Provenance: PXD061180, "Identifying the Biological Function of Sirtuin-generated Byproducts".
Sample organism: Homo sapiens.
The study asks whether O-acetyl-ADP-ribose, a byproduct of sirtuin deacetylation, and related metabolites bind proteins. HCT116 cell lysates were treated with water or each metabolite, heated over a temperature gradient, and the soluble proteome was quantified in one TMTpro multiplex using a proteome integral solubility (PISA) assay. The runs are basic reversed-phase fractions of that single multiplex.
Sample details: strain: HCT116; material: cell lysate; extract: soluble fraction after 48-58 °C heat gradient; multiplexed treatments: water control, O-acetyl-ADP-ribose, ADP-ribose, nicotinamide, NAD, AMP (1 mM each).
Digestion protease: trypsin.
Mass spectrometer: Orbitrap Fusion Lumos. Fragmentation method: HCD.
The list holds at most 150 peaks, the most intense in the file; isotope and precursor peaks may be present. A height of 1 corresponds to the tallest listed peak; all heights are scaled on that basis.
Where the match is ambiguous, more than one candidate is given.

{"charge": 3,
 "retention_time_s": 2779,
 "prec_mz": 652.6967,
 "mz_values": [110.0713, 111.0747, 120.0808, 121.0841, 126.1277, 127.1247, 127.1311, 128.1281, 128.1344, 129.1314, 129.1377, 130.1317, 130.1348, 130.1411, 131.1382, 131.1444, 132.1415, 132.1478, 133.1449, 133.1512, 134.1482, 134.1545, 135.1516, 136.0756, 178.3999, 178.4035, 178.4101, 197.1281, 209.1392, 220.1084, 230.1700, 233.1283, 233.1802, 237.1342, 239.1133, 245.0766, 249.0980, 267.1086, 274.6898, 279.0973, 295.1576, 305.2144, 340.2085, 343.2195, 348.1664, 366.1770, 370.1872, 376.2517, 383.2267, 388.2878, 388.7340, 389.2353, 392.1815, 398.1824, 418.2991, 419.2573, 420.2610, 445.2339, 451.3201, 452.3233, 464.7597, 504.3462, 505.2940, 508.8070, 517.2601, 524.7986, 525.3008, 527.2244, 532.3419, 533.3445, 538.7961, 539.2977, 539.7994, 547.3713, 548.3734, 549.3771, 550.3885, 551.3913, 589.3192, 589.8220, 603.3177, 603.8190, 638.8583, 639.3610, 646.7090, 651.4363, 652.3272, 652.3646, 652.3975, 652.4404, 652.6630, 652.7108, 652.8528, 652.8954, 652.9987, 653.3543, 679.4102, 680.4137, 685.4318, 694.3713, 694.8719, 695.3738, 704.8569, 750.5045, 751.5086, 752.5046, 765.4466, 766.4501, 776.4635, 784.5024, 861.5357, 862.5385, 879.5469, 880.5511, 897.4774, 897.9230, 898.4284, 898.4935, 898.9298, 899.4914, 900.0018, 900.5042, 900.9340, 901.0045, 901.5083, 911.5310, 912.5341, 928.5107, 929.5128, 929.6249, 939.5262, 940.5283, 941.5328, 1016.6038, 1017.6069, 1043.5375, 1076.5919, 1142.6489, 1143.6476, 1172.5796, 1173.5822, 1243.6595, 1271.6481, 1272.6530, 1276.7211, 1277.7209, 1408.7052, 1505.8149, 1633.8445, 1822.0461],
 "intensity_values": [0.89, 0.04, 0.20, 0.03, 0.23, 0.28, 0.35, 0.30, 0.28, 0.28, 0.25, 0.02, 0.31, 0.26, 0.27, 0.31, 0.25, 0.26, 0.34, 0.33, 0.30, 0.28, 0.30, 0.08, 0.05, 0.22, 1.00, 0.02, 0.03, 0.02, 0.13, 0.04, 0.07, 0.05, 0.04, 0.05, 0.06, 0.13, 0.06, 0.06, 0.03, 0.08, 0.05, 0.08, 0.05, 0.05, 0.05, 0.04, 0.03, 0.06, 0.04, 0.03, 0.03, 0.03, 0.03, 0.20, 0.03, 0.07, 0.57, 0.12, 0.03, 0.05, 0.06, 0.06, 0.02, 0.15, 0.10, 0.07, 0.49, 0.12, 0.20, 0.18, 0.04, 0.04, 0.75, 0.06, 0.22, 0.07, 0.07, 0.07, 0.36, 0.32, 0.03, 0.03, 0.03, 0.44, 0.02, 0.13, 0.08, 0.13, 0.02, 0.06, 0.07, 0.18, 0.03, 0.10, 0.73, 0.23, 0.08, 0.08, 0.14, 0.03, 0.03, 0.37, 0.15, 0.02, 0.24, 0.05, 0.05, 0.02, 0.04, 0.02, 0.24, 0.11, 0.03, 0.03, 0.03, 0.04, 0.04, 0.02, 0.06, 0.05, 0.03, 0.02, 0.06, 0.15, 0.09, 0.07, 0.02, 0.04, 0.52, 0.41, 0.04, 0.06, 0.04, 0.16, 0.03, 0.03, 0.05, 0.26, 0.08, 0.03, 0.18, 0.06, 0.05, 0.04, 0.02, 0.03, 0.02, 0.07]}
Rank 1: (tmtpro)-AEFLYDEVHPK(tmtpro) (high)
Bonds covered: 9 of 10
Termini: one end was not made by the enzyme
Assignments: 110.0713 -> imm(H), 111.0747 -> imm(H) 13C, 120.0808 -> imm(F), 121.0841 -> imm(F) 13C, 126.1277 -> reporter ion, 127.1247 -> reporter ion, 127.1311 -> reporter ion, 128.1281 -> reporter ion, 128.1344 -> reporter ion, 129.1314 -> reporter ion, 129.1377 -> reporter ion, 130.1317 -> reporter ion, 130.1348 -> reporter ion, 130.1411 -> reporter ion, 131.1382 -> reporter ion, 131.1444 -> reporter ion, 132.1415 -> reporter ion, 132.1478 -> reporter ion, 133.1449 -> reporter ion, 133.1512 -> reporter ion, 134.1482 -> reporter ion, 134.1545 -> reporter ion, 135.1516 -> reporter ion, 136.0756 -> imm(Y), 274.6898 -> y2 2+, 305.2144 -> tag ion, 343.2195 -> y3 2+, 348.1664 -> internal EVH-H2O, 366.1770 -> internal EVH, 376.2517 -> b1, 392.1815 -> internal LYD, 451.3201 -> y1, 452.3233 -> y1 13C, 505.2940 -> b2, 548.3734 -> y2, 549.3771 -> y2 13C, 685.4318 -> y3, 704.8569 -> b9 2+, 765.4466 -> b4, 766.4501 -> b4 13C, 784.5024 -> y4, 928.5107 -> b5, 929.5128 -> b5 13C, 1043.5375 -> b6, 1172.5796 -> b7, 1173.5822 -> b7 13C, 1243.6595 -> a8, 1271.6481 -> b8, 1272.6530 -> b8 13C, 1408.7052 -> b9